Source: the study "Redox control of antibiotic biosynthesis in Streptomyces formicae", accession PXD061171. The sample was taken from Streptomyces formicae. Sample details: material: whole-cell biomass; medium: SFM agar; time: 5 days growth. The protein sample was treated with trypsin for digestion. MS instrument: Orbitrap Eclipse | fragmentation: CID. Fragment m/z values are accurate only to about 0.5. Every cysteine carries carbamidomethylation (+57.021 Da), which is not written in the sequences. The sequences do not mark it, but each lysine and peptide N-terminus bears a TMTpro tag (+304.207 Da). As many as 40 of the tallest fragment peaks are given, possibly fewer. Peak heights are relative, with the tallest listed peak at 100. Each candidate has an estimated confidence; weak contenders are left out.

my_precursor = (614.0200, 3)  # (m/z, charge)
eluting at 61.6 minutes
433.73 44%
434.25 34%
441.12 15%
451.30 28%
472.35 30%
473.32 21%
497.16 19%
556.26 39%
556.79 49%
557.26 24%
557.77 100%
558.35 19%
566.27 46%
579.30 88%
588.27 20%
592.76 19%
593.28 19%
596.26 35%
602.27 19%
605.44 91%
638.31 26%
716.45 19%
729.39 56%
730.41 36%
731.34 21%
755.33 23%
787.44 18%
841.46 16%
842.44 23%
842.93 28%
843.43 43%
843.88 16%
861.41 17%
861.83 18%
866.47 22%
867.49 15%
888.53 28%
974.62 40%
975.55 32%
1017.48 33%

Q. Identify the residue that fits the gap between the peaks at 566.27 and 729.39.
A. The gap amounts to 163.12; the matching residue is tyrosine (Y) at residue mass 163.06.

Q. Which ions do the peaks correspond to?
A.
451.30	y1
566.27	y2
729.39	y3
866.47	y4
433.73	y4^2+
861.41	b6
974.62	b7
556.79	b8^2+
638.31	b9^2+
867.49	y4 isotope

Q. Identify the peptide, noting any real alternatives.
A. LGEGTVIHYDK - 98%

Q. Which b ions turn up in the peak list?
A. b6, b7, b8 and b9.

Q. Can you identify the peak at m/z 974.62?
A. m/z: 974.62 | Ion: b7 | Description: the first 7 residues (LGEGTVI), charge 1+